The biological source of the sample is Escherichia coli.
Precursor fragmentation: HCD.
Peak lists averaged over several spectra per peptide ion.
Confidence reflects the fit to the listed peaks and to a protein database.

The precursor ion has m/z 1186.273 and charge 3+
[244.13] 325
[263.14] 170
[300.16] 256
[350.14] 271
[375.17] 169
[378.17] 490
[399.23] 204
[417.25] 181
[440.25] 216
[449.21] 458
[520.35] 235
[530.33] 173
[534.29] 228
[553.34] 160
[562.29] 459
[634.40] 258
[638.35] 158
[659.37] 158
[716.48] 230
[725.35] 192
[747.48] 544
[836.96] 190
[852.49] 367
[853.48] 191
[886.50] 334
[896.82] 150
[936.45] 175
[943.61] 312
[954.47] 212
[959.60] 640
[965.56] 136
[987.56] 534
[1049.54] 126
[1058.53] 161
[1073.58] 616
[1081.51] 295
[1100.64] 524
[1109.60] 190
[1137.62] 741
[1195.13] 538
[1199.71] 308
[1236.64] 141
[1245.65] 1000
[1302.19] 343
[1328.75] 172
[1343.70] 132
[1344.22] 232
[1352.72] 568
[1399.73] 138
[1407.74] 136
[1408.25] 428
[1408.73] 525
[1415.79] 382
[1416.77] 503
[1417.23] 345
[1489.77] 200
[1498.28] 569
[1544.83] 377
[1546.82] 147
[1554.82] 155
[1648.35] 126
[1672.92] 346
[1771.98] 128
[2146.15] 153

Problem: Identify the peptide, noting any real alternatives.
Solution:
#1 VYDALYQTITN[+0.9840]GAPNYVKESEVLTNLEILER - near certain, 99%

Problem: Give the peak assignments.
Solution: 1245.65 = y22^2+, 1137.62 = y20^2+, 1073.58 = y18^2+, 1498.28 = y26^2+, 1352.72 = y24^2+, 1195.13 = y21^2+, 987.56 = y8, 1408.73 = y25-H2O^2+ M+2, 1100.64 = y9, 1416.77 = y12 M+1, 378.17 = b3, 562.29 = b5, 449.21 = b4, 1408.25 = y25-H2O^2+ M+1, 1415.79 = y12, 1544.83 = y13, 1672.92 = y14, 1302.19 = y23^2+, 886.50 = y7, 1199.71 = y10, 350.14 = internal-YDA, 300.16 = internal-DAL, 534.29 = a5, 954.47 = b8, 1489.77 = y26-NH3^2+, 725.35 = b6, 836.96 = y14^2+, 417.25 = y3, 936.45 = b8-H2O, 530.33 = y4, 1328.75 = y11, 263.14 = b2, 375.17 = internal-PNY, 659.37 = y5, 1554.82 = y27^2+, 2146.15 = y18, 1236.64 = y22-H2O^2+, 1407.74 = y25-H2O^2+, 1343.70 = y24-H2O^2+, 1771.98 = y15, 1049.54 = b9-H2O

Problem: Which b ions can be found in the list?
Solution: b2, b3, b4, b5, b6 and b8.

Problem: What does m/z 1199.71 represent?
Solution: The peak at m/z 1199.71 is the ion y10, which here means the last 10 residues (VLTNLEILER), charge 1+.